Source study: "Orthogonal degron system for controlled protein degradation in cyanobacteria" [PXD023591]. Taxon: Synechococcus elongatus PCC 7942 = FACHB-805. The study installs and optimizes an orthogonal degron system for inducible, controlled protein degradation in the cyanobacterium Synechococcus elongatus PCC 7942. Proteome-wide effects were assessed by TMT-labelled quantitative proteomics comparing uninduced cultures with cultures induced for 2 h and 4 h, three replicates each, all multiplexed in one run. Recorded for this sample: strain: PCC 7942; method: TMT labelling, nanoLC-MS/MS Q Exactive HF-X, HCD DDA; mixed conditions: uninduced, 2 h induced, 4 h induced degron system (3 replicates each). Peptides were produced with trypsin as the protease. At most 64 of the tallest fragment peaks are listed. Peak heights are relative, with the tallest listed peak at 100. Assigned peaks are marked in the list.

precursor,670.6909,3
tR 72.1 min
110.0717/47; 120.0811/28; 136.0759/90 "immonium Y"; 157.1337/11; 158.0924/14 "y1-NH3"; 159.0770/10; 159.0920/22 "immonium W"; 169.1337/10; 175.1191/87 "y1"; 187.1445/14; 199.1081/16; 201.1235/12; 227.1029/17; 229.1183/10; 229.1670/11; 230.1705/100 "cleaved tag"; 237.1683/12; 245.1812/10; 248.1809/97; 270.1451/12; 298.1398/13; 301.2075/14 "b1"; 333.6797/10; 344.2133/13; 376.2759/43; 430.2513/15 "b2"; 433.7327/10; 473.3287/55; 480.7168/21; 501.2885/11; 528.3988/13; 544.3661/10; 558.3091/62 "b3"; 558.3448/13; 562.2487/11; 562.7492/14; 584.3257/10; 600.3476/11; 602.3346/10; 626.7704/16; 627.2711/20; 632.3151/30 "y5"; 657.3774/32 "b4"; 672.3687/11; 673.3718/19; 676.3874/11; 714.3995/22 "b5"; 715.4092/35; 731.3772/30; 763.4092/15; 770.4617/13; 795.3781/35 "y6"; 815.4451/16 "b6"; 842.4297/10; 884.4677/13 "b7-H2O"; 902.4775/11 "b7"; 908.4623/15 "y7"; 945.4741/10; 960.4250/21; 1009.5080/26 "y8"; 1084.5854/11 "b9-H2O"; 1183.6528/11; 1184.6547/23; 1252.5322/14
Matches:
1. [TMT6plex]-AEQVGTSVTLYGWVDR (firm, 99%)
Mods: a TMT 6/10/11-plex tag on the N-terminus | Formula: C87[13C]4H141N22[15N]O28 | Calculated mass: 2009.0421 Da | Precursor error: +4.4 ppm | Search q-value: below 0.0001 | Precursor neutral mass: 2009.051 Da | Order not shown by the fragments: G12-D15